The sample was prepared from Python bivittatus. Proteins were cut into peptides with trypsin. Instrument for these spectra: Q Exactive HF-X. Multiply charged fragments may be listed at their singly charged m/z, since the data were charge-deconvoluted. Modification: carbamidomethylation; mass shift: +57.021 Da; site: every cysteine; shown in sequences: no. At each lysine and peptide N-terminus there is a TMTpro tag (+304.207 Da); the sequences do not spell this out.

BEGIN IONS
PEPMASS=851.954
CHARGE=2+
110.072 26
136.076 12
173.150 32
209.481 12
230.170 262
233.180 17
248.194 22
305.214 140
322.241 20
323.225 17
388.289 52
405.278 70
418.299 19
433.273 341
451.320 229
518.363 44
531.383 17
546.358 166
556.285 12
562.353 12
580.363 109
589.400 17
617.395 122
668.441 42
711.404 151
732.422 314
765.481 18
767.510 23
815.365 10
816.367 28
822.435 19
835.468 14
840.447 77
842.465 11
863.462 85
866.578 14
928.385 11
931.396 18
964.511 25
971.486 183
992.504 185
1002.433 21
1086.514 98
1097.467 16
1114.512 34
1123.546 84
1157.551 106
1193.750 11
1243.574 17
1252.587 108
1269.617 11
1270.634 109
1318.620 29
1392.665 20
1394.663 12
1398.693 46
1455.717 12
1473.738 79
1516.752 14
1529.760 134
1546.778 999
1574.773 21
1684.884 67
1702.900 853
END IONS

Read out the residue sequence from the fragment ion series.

The 2+ precursor ion, m/z 851.954, has neutral mass 1701.893 Da.

y series from the C-terminal end, starting value H2O + H+ (19.018):
y1 451.320: +432.302 = K(+304.21)
y2 580.363: +129.043 = E
y3 711.404: +131.041 = M
y4 840.447: +129.043 = E
y5 971.486: +131.039 = M
y6 1086.514: +115.028 = D
y7 1157.551: +71.037 = A
y8 1270.634: +113.083 = L/I
End of the y ladder to MH+: 432.27 = Q with the terminal +304.21

Stepping through the b ions from the N-terminus, beginning from a proton (1.007):
b1 433.273: +432.266 = Q with the terminal +304.21
b2 546.358: +113.085 = L/I
b3 617.395: +71.037 = A
b4 732.422: +115.027 = D
b5 863.462: +131.040 = M
b6 992.504: +129.042 = E
b7 1123.546: +131.042 = M
b8 1252.587: +129.041 = E
Going from the last b ion to the whole peptide (MH+ minus water): 432.30 = K(+304.21)

The peptide assignment is QLADMEMEK, for which the calculated mass is 1701.893 Da. The ladders do not distinguish L from I.

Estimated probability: 99%
Fragment annotation: 305.21 whole tag, 405.28 a1, 433.27 b1, 451.32 y1, 518.36 a2, 546.36 b2, 562.35 y2-H2O, 580.36 y2, 589.40 a3, 617.40 b3, 711.40 y3, 732.42 b4, 822.44 y4-H2O, 835.47 a5, 840.45 y4, 863.46 b5, 964.51 a6, 971.49 y5, 992.50 b6, 1086.51 y6, 1123.55 b7, 1157.55 y7, 1252.59 b8, 1270.63 y8, 1702.90 p